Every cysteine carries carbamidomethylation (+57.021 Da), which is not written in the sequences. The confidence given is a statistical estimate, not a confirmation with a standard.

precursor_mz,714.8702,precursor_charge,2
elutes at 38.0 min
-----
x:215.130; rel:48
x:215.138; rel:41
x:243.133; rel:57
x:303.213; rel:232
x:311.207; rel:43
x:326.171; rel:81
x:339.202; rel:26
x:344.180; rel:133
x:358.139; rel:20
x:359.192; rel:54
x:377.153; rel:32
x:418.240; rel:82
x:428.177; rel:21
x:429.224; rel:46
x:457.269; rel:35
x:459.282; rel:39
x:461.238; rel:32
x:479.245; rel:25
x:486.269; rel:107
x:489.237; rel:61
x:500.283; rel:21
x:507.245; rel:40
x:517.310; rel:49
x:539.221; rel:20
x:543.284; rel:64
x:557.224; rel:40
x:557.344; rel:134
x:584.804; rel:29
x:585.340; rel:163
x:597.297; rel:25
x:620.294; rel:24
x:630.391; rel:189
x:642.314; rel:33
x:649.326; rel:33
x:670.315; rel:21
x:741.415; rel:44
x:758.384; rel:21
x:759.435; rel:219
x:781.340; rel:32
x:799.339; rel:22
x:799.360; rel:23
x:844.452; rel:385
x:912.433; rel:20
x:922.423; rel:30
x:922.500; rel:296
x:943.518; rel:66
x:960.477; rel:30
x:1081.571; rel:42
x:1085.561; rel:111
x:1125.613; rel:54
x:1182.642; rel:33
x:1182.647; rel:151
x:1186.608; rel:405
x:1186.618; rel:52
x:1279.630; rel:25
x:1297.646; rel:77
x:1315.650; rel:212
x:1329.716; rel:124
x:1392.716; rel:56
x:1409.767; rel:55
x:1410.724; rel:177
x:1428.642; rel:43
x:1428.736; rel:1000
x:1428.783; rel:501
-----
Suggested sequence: IETYYELVDKR [0.99]
Chemical formula: C65H101N15O21
Intensity explained: 55%
Bonds covered: 9 of 10
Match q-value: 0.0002
Source protein: 4-hydroxyphenylpyruvate dioxygenase (CCNA_02616, A0A0H3CB33)
Measured neutral mass: 1427.726 Da
Termini: one end was not made by the enzyme
Order not fixed by the main ion series: K10-R11
Fragment annotation:
y2 +KR: 303.213
y3 +D: 418.240
y4 +V: 517.310
y5 +L: 630.391
y6 +E: 759.435
y7 +Y: 922.500
y8 +Y: 1085.561
y8^2+: 543.284
y9 +T: 1186.608
y10 +E: 1315.650
b2 +IE: 243.133
b3 +T: 344.180
b4 +Y: 507.245
b7 +YEL: 912.433
y4-NH3: 500.283
y9-H2O^2+: 584.804
y10-H2O: 1297.646
y10-H2O^2+: 649.326
b3-H2O: 326.171
b4-H2O: 489.237
b6-H2O: 781.340
a2: 215.138
prec: 1428.736
ETYY internal: 557.224

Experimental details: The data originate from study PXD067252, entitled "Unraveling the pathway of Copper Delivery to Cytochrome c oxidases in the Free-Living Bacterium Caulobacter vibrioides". Derived from Caulobacter vibrioides NA1000. Sample details: strain: NA1000; material: whole cells. Protein digestion was performed with trypsin. Which instrument? timsTOF Pro.